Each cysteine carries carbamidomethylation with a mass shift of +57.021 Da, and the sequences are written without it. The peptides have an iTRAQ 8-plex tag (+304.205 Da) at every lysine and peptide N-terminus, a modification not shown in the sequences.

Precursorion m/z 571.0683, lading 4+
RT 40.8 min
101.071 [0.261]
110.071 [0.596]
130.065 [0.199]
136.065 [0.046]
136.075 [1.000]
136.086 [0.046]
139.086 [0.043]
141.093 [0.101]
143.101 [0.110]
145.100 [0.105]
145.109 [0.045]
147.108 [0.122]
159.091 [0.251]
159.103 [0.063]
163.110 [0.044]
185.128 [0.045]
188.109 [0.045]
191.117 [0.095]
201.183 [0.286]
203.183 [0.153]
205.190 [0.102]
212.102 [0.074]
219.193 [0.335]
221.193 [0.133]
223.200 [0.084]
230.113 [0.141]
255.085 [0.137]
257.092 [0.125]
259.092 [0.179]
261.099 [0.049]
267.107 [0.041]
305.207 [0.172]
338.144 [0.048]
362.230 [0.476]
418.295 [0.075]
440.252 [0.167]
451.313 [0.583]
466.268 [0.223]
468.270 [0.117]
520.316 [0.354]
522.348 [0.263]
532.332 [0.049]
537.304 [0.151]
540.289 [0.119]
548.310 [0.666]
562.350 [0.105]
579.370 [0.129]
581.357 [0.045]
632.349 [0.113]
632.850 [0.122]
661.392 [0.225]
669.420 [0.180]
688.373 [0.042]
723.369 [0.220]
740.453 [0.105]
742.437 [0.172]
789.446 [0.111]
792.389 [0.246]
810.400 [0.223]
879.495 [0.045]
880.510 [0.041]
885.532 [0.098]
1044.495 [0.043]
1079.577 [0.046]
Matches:
#1 GWLQTQAIAEHYQK	99%
Modifications: only the fixed ones
Chemical formula: C90[13C]14H161N27[15N]2O28
Mass error: -1.5 ppm
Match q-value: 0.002
Protein match: Uncharacterized protein (PCOR1329_LOCUS64377, A0ABN9W615)
Position in protein: 109-122
Measured neutral mass: 2280.244 Da
Peak identities:
101.071 [0.261] Imm-Q
110.071 [0.596] Imm-H
130.065 [0.199] ?
136.065 [0.046] ?
136.075 [1.000] Imm-Y
136.086 [0.046] ?
139.086 [0.043] ?
141.093 [0.101] ?
143.101 [0.110] ?
145.100 [0.105] ?
145.109 [0.045] ?
147.108 [0.122] ?
159.091 [0.251] Imm-W
159.103 [0.063] ?
163.110 [0.044] ?
185.128 [0.045] int. AI
188.109 [0.045] ?
191.117 [0.095] ?
201.183 [0.286] ?
203.183 [0.153] ?
205.190 [0.102] ?
212.102 [0.074] int. QT-H2O
219.193 [0.335] ?
221.193 [0.133] ?
223.200 [0.084] ?
230.113 [0.141] int. QT
255.085 [0.137] ?
257.092 [0.125] ?
259.092 [0.179] ?
261.099 [0.049] ?
267.107 [0.041] int. EH
305.207 [0.172] ?
338.144 [0.048] int. AEH
362.230 [0.476] b1
418.295 [0.075] ?
440.252 [0.167] y4++
451.313 [0.583] y1
466.268 [0.223] ?
468.270 [0.117] ?
520.316 [0.354] a2
522.348 [0.263] ?
532.332 [0.049] ?
537.304 [0.151] ?
540.289 [0.119] y6++
548.310 [0.666] b2
562.350 [0.105] y2-NH3
579.370 [0.129] y2
581.357 [0.045] ?
632.349 [0.113] y8++
632.850 [0.122] y8++ iso1
661.392 [0.225] b3
669.420 [0.180] ?
688.373 [0.042] ?
723.369 [0.220] ?
740.453 [0.105] ?
742.437 [0.172] y3
789.446 [0.111] b4
792.389 [0.246] ?
810.400 [0.223] ?
879.495 [0.045] y4
880.510 [0.041] ?
885.532 [0.098] ?
1044.495 [0.043] ?
1079.577 [0.046] y6

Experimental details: The sample analysed here came from Prorocentrum donghaiense. The study asks how temperature changes the proteome of the marine dinoflagellate Prorocentrum donghaiense. Cultures were acclimated semi-continuously at 19, 22, 25 and 28 °C, and two biological replicates per temperature were combined in one iTRAQ 8-plex set that was fractionated before LC-MS/MS. Sample conditions: material: cells; medium: K medium in filtered seawater (30 psu); itraq mix: 19, 22, 25 and 28 °C, two biological replicates each. Cleavage enzyme: trypsin. For these measurements the instrument was Q Exactive and fragmentation was done by HCD.